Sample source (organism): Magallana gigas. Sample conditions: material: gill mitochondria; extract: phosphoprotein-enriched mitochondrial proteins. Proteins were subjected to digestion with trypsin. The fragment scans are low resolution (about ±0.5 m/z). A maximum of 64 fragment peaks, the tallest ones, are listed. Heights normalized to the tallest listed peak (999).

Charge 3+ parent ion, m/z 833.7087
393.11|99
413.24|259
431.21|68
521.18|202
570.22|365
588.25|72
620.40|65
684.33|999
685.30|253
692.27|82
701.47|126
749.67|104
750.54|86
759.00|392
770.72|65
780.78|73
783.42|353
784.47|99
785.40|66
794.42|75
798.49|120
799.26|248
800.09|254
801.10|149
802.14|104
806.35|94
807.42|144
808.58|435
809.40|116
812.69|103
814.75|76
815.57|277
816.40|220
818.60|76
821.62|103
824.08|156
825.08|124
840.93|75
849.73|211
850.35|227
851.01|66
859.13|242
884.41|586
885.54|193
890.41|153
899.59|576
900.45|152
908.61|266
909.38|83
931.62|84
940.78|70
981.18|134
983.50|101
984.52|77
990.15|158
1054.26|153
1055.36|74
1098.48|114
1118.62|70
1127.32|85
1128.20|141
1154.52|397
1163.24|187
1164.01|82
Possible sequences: {"AVSDTHMGTADDSLDVTVYQM[+15.9949]AR": "confident, 99%"}
Elemental formula: C102H163N29O40S2
Measured neutral mass: 2498.104 Da
Order not fixed by the main ion series: A1-G8, T9-L14, M21-A22
Matched peaks: 393.11 (y3); 521.18 (y4); 684.33 (y5); 783.42 (y6); 884.41 (y7); 983.50 (y8); 1098.48 (y9); 851.01 (y15++); 799.26 (b8); 701.47 (b14++); 759.00 (b15++); 808.58 (b16++); 859.13 (b17++); 908.61 (b18++); 990.15 (b19++); 1054.26 (b20++); 1163.24 (b22++); 899.59 (b18-H2O++); 1118.62 (b21-H2O++); 685.30 (y5 13C); 784.47 (y6 13C); 885.54 (y7 13C); 984.52 (y8 13C)